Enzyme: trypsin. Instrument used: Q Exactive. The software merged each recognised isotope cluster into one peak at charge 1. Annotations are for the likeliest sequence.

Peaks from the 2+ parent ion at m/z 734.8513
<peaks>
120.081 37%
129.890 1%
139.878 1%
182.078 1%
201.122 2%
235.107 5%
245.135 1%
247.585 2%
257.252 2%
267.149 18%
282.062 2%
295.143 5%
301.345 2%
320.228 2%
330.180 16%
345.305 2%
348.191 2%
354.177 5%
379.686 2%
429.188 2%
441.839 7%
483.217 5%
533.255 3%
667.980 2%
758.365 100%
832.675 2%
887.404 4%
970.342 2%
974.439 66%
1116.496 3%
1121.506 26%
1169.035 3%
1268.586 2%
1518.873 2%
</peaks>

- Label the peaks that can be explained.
  y(4): 533.255
y(6) +PQ: 758.365
y(6)^2+: 379.686
y(7) +E: 887.404
y(8) +S: 974.439
y(9) +F: 1121.506
y(10) +F: 1268.586
b(2) +LS: 201.122
b(3) +F: 348.191
b(3)-H2O: 330.180
SF internal: 235.107
FF-CO internal: 267.149
FF internal: 295.143
PQQ internal: 354.177
EPQQ internal: 483.217
immonium F: 120.081

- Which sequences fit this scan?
  LSFFSEPQQEEK [secure]

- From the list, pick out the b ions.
  b2 and b3.

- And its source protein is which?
  Protein TIC 214 (TIC214, P56785), residues 553 to 564.

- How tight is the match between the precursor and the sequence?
  -0.1 ppm, based on a calculated m/z of 734.8514.

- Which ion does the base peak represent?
  Ion: y(6). m/z: 758.365. Corresponds to the last 6 residues (PQQEEK), charge 1+.